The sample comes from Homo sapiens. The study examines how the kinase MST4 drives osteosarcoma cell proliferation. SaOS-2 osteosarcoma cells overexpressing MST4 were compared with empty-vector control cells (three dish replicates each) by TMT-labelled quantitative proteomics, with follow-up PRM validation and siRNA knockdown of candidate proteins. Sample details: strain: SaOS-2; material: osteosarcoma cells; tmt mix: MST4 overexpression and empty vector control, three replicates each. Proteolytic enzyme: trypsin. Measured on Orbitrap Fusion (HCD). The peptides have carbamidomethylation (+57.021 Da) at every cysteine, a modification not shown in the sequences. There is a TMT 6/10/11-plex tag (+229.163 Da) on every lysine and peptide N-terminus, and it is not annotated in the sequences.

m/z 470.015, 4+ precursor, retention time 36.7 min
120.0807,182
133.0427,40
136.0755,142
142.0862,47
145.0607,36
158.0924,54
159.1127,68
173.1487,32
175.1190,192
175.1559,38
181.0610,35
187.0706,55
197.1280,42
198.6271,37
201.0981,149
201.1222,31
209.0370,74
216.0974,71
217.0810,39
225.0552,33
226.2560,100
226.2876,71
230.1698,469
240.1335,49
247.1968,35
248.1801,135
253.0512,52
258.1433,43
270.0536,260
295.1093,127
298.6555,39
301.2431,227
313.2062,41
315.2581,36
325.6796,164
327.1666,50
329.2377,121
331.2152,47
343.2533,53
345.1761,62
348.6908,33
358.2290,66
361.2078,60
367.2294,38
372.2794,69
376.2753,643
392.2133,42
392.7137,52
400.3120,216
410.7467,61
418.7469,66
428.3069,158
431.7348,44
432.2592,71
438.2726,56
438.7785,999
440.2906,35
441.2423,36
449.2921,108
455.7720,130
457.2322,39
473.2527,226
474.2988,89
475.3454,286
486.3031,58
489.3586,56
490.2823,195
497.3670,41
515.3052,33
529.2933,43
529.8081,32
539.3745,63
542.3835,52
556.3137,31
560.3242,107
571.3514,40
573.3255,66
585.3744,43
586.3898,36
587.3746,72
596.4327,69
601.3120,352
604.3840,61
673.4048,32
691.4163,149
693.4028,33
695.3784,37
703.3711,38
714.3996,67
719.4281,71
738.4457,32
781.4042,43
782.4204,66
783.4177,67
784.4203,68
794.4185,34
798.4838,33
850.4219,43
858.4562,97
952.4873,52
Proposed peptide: QDQISGLSQSEVK
Confidence: near certain
Modifications: only the fixed ones | Chemical formula: C74[13C]8H139N19[15N]2O28 | Calculated monoisotopic mass: 1876.0308 Da | Cleavages seen: 9 of 12 | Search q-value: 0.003 | Protein match: Protein SCAF11 (SCAF11, Q99590) | Position in protein: 526-538 | Species: Homo sapiens | Observed mass: 1876.031 Da
Labelled peaks: y(1) (376.2753), y(2) (475.3454), y(3) (604.3840), y(4) (691.4163), b(1) (358.2290), b(2) (473.2527), b(3) (601.3120), b(4) (714.3996), b(6) (858.4562), y(4)-H2O (673.4048), y(8)-H2O^2 (529.8081), b(5)-H2O (783.4177), a(3) (573.3255), int(ISG-H2O) (240.1335), int(ISG) (258.1433), int(SGLS) (345.1761), cleaved tag (230.1698), b(5)-H2O 13C (784.4203)